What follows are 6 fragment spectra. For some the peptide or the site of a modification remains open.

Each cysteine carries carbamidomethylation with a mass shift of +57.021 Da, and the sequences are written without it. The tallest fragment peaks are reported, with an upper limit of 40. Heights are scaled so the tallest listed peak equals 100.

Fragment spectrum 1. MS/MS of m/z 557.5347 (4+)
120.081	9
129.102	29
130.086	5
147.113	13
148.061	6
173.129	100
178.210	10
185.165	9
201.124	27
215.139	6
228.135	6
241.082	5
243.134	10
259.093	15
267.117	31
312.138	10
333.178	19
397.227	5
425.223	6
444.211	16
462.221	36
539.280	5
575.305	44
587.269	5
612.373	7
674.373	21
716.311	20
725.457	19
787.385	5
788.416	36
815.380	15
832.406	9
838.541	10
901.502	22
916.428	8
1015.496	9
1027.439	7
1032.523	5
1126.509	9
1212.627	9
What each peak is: none made
Shortlist: unassigned

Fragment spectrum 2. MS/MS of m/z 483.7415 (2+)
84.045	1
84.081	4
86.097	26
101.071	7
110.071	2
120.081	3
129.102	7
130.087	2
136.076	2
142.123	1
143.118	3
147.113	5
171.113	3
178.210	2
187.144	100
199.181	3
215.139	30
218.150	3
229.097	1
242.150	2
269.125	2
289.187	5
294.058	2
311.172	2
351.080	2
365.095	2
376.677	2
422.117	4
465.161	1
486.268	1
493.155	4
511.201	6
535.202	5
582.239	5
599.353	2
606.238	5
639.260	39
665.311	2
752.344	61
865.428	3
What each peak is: none made
Shortlist: none found

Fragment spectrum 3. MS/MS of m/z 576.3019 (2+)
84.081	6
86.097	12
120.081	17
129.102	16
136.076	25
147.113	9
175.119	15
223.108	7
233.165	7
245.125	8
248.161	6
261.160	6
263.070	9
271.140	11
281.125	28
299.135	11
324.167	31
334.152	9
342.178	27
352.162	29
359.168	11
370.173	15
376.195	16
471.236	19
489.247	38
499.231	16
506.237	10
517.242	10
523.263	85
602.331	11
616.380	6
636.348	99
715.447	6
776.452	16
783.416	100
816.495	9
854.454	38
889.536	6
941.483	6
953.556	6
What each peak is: none made
Shortlist: unassigned

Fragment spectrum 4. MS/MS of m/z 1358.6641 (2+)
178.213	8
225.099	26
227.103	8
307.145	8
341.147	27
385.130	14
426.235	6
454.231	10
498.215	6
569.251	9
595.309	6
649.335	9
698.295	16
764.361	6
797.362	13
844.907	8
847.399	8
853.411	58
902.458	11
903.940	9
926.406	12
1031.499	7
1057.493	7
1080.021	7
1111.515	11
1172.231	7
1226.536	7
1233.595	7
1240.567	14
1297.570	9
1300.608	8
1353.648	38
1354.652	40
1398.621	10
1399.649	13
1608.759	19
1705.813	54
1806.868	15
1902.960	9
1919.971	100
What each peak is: none made
Shortlist: unidentified

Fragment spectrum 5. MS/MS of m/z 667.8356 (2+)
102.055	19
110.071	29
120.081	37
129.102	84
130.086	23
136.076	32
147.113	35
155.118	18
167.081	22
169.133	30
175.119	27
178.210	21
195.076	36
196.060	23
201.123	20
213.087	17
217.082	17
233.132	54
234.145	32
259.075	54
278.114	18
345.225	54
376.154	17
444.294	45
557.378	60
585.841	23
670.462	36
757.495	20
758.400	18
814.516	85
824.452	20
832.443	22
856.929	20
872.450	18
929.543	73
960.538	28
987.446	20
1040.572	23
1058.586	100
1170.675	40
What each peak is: 175.12 -> y1 | 345.23 -> y3 | 444.29 -> y4 | 557.38 -> y5 | 670.46 -> y6 | 757.50 -> y7 | 814.52 -> y8 | 929.54 -> y9 | 1058.59 -> y10 | 1040.57 -> y10-18 | 213.09 -> b2-64 | 259.08 -> b2-18 | 102.06 -> a1 | 201.12 -> int(SI)
Shortlist:
- EM[Oxidation]EDGSIIVGLR (high, 99%)
Matched intensity: 46%

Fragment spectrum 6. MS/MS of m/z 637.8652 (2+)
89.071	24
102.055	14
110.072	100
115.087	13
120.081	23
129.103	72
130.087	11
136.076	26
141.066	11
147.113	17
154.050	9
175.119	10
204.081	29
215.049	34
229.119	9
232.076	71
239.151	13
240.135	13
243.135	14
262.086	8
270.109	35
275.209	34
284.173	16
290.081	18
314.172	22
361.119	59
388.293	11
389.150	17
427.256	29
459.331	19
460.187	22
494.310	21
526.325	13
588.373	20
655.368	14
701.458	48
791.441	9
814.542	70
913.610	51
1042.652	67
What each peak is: 147.11 -> y1 | 275.21 -> y2 | 388.29 -> y3 | 459.33 -> y4 | 588.37 -> y5 | 701.46 -> y6 | 814.54 -> y7 | 913.61 -> y8 | 1042.65 -> y9 | 232.08 -> b2 | 361.12 -> b3 | 460.19 -> b4 | 129.10 -> y1-18 | 130.09 -> y1-17 | 204.08 -> a2 | 229.12 -> int(EV) | 243.14 -> int(IE) | 262.09 -> int(CE-28) | 290.08 -> int(CE) | 314.17 -> int(IEA) | 389.15 -> int(CEV) | 427.26 -> int(IIEA) | 102.06 -> imm. E
Shortlist:
- ACEVIIEAIKK picked at isotope +1 (high, 99%)
Matched intensity: 65%

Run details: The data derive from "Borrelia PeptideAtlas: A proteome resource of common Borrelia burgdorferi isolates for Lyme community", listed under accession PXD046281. The sample was sourced from Borreliella burgdorferi.